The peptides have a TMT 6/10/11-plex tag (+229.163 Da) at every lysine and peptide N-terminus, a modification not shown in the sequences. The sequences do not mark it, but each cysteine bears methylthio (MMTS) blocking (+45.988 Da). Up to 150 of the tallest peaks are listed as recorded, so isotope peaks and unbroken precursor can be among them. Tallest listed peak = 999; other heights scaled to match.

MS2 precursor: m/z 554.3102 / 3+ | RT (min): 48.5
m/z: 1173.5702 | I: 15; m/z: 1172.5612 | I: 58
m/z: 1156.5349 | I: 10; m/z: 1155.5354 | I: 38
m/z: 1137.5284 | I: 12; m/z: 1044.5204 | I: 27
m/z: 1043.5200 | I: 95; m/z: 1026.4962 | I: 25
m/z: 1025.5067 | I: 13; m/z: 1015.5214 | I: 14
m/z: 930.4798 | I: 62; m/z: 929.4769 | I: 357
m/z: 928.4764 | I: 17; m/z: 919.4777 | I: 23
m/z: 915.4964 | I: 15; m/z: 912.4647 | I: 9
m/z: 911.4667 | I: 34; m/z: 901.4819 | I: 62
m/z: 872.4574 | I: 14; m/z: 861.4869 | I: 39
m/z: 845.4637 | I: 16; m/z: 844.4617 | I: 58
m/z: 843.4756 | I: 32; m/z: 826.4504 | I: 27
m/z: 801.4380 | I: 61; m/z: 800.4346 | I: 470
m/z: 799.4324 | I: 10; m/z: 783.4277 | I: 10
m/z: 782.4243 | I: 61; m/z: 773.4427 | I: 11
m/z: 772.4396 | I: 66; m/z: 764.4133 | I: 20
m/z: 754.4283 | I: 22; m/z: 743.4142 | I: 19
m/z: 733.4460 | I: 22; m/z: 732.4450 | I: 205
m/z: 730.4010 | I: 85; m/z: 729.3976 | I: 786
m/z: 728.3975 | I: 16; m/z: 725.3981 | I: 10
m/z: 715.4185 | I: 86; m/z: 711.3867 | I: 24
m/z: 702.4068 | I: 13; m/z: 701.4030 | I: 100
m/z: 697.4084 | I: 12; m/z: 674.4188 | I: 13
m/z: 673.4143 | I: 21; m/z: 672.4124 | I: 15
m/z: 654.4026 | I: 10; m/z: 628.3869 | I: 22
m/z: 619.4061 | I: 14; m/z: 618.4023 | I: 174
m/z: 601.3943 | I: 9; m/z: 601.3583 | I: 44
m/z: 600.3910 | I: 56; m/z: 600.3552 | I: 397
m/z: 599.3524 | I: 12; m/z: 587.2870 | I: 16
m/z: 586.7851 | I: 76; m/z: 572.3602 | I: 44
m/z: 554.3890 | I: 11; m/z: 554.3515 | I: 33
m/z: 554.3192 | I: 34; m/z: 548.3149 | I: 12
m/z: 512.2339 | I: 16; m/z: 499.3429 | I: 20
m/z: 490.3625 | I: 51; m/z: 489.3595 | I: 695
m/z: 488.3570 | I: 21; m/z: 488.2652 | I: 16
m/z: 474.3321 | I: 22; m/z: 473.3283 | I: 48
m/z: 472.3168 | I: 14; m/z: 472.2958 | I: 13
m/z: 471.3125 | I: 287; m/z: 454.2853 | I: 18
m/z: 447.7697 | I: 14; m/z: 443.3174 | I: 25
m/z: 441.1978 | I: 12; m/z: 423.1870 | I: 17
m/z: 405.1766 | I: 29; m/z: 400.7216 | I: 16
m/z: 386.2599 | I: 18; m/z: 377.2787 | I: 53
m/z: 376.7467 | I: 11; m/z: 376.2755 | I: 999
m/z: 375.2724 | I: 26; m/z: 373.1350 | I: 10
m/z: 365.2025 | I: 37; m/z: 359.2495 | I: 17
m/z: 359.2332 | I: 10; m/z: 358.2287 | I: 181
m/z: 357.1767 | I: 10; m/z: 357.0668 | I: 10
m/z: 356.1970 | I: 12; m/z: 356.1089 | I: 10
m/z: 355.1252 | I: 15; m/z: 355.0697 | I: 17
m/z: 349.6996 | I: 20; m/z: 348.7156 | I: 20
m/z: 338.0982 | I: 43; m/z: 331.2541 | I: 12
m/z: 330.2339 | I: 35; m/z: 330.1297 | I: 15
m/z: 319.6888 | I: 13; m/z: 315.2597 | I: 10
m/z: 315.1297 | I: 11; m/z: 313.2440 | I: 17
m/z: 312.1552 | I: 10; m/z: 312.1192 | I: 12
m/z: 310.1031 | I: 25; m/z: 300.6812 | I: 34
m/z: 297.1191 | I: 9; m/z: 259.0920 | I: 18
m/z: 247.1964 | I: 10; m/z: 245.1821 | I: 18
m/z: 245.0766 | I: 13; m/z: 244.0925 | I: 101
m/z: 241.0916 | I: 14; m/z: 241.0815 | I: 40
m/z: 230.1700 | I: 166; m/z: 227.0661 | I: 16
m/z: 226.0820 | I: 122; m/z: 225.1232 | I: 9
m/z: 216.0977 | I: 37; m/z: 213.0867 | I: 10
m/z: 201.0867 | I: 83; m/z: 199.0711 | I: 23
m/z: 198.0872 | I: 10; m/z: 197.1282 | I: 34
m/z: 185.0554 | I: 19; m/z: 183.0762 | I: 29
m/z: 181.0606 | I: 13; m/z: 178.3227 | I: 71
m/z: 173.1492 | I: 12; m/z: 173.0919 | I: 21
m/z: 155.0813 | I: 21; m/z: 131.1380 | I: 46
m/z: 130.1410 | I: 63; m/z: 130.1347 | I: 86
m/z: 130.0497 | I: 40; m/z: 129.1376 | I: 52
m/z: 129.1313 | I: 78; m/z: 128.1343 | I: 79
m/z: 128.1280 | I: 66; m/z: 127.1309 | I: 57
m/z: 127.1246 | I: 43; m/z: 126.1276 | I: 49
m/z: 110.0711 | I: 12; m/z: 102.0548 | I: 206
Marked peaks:
102.05: immonium E
126.13: tag reporter
127.12: tag reporter
127.13: tag reporter
128.13: tag reporter
128.13: tag reporter
129.13: tag reporter
129.14: tag reporter
130.13: tag reporter
130.14: tag reporter
131.14: tag reporter
173.09: int. EA-CO
183.08: int. EA-H2O
201.09: int. EA
216.10: int. EN-CO
226.08: int. EN-H2O
230.17: whole tag
241.08: int. EE-H2O
244.09: int. EN
245.18: y2++
259.09: int. EE
297.12: int. AEN-H2O
312.12: int. EEA-H2O
315.13: int. AEN
330.13: int. EEA
330.23: a1
355.13: int. ENE-H2O
357.18: int. NEL
358.23: b1
359.23: b1 iso1
359.25: y1-NH3
373.14: int. ENE
376.28: y1
377.28: y1 iso1
443.32: a2
454.29: b2-NH3
471.31: b2
472.32: b2 iso1
489.36: y2
490.36: y2 iso1
572.36: a3
600.36: b3
600.39: y3-H2O
601.36: b3 iso1
601.39: y3-H2O iso1
618.40: y3
619.41: y3 iso1
701.40: a4
702.41: a4 iso1
711.39: b4-H2O
715.42: y4-NH3
729.40: b4
730.40: b4 iso1
732.45: y4
733.45: y4 iso1
772.44: a5
773.44: a5 iso1
782.42: b5-H2O
783.43: b5-H2O iso1
800.43: b5
801.44: b5 iso1
843.48: y5-H2O
844.46: y5-NH3
845.46: y5-NH3 iso1
861.49: y5
901.48: a6
911.47: b6-H2O
912.46: b6-H2O iso1
915.50: y6-NH3
929.48: b6
930.48: b6 iso1
1015.52: a7
1025.51: b7-H2O
1026.50: b7-NH3
1043.52: b7
1044.52: b7 iso1
1155.54: b8-NH3
1156.53: b8-NH3 iso1
1172.56: b8
1173.57: b8 iso1
Interpretation: QLEEAENELK
Reliability: firm, 99%
Mods: only the fixed ones
Formula: C66[13C]8H123N15[15N]2O25
Monoisotopic mass: 1659.9085 Da
Precursor mass error: +0.2 ppm
Explained intensity: 85%
Protein: Laminin subunit gamma-1 (Lamc1, P02468)
Taxon: Mus musculus
Order taken from the database: none

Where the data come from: Material from Mus musculus was analysed. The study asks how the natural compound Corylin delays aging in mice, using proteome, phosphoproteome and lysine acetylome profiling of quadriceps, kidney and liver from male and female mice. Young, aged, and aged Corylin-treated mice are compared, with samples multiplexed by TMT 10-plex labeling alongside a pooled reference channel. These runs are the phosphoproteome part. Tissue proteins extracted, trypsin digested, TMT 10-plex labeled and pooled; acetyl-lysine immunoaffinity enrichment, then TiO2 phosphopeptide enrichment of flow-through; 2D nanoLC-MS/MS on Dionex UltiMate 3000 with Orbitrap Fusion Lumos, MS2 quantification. Experimental condition: strain: C57BL/6J; material: quadriceps muscle; extract: TiO2 phosphopeptide enrichment (acetyl-lysine flow-through); sex: female; mixed groups: young, aged, aged + Corylin, pooled reference. Peptides were produced with trypsin as the protease. The mass spectrometer used for acquisition was Orbitrap Fusion Lumos.